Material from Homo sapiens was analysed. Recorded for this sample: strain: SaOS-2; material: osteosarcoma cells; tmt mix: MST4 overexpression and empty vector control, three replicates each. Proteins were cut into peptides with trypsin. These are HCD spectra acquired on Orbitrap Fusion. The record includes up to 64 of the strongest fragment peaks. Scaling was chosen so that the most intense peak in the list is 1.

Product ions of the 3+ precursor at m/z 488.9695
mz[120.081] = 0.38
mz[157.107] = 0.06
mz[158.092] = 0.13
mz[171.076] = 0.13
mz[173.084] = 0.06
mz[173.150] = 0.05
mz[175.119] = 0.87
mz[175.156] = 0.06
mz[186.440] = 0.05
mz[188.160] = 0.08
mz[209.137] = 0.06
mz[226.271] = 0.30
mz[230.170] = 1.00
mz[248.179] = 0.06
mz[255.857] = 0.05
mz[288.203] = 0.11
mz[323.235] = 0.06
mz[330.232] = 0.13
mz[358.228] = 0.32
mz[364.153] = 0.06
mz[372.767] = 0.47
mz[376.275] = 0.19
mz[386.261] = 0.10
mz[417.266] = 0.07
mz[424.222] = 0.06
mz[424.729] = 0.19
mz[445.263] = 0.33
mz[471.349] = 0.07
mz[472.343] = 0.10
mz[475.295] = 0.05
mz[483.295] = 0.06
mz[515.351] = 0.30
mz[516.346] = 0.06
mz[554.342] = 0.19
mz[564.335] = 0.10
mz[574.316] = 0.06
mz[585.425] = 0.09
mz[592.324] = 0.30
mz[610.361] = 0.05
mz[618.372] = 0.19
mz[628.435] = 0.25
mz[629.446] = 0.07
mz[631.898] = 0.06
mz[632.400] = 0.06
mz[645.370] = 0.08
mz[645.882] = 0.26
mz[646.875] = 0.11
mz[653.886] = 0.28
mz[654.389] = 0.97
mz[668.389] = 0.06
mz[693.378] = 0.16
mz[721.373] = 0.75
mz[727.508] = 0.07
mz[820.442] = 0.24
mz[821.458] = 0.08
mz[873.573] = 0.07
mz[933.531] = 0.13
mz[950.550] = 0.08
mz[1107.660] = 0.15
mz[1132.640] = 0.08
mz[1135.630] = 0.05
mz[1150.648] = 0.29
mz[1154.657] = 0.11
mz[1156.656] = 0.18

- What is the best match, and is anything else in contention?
  (tmt)-QSFEVLK(tmt)R
Assignment confidence: 99%

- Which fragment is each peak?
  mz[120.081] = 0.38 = imm(F)
mz[157.107] = 0.06 = y1-18
mz[158.092] = 0.13 = y1-17
mz[171.076] = 0.13 = unknown
mz[173.084] = 0.06 = unknown
mz[173.150] = 0.05 = unknown
mz[175.119] = 0.87 = y1
mz[175.156] = 0.06 = unknown
mz[186.440] = 0.05 = unknown
mz[188.160] = 0.08 = unknown
mz[209.137] = 0.06 = unknown
mz[226.271] = 0.30 = unknown
mz[230.170] = 1.00 = whole tag
mz[248.179] = 0.06 = unknown
mz[255.857] = 0.05 = unknown
mz[288.203] = 0.11 = unknown
mz[323.235] = 0.06 = y3(2+)
mz[330.232] = 0.13 = a1
mz[358.228] = 0.32 = b1
mz[364.153] = 0.06 = internal SFE
mz[372.767] = 0.47 = y4(2+)
mz[376.275] = 0.19 = unknown
mz[386.261] = 0.10 = unknown
mz[417.266] = 0.07 = a2
mz[424.222] = 0.06 = unknown
mz[424.729] = 0.19 = unknown
mz[445.263] = 0.33 = b2
mz[471.349] = 0.07 = internal LK(tmt)
mz[472.343] = 0.10 = unknown
mz[475.295] = 0.05 = unknown
mz[483.295] = 0.06 = precursor-17(3+)
mz[515.351] = 0.30 = y2-17
mz[516.346] = 0.06 = unknown
mz[554.342] = 0.19 = y7(2+)
mz[564.335] = 0.10 = a3
mz[574.316] = 0.06 = b3-18
mz[585.425] = 0.09 = unknown
mz[592.324] = 0.30 = b3
mz[610.361] = 0.05 = unknown
mz[618.372] = 0.19 = unknown
mz[628.435] = 0.25 = y3-17
mz[629.446] = 0.07 = unknown
mz[631.898] = 0.06 = unknown
mz[632.400] = 0.06 = unknown
mz[645.370] = 0.08 = unknown
mz[645.882] = 0.26 = unknown
mz[646.875] = 0.11 = unknown
mz[653.886] = 0.28 = unknown
mz[654.389] = 0.97 = unknown
mz[668.389] = 0.06 = unknown
mz[693.378] = 0.16 = a4
mz[721.373] = 0.75 = b4
mz[727.508] = 0.07 = y4-17
mz[820.442] = 0.24 = b5
mz[821.458] = 0.08 = unknown
mz[873.573] = 0.07 = y5
mz[933.531] = 0.13 = b6
mz[950.550] = 0.08 = unknown
mz[1107.660] = 0.15 = y7
mz[1132.640] = 0.08 = unknown
mz[1135.630] = 0.05 = unknown
mz[1150.648] = 0.29 = unknown
mz[1154.657] = 0.11 = unknown
mz[1156.656] = 0.18 = unknown

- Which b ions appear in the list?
  b1, b2, b3, b4, b5 and b6.

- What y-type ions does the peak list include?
  y1, y3, y4, y5 and y7.